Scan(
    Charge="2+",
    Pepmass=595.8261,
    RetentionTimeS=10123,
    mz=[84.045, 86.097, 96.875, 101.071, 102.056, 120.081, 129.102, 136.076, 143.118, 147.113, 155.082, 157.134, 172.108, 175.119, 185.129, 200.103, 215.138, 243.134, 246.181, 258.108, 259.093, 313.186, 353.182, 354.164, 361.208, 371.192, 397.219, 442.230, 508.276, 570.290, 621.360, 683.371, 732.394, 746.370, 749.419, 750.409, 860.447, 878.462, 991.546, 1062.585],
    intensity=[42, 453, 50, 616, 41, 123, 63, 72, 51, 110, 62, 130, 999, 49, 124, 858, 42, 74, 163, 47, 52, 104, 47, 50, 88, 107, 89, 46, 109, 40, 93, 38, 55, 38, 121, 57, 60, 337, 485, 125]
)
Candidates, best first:
1. (cam)-AAIEQLFDVK (high)
Modified residues: carbamidomethylation on the N-terminus
Elemental formula: C54H87N13O17
Matched intensity: 91%
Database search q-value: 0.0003
Order not shown by the fragments: none
Annotation: {"imm. E-18": 84.05, "imm. L/I": 86.10, "a1": 101.07, "imm. E": 102.06, "imm. F": 120.08, "y1-18": 129.10, "y1": 147.11, "AI-28 internal": 157.13, "a2": 172.11, "AI internal": 185.13, "b2": 200.10, "IE-28 internal": 215.14, "IE internal": 243.13, "y2": 246.18, "EQ internal": 258.11, "b3": 313.19, "IEQ-18 internal": 353.18, "y3": 361.21, "IEQ internal": 371.19, "b4": 442.23, "y4": 508.28, "b5": 570.29, "y5": 621.36, "b6": 683.37, "y6-17": 732.39, "y6": 749.42, "y7-18": 860.45, "y7": 878.46, "y8": 991.55, "y9": 1062.59}

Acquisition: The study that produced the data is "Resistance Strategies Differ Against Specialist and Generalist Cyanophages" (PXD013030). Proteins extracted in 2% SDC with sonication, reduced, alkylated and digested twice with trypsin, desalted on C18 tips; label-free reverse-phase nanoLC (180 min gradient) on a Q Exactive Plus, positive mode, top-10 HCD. Sample details: organism: Synechococcus; treatment: cyanophage infection. Protein cleavage by trypsin. Precursor fragmentation: HCD.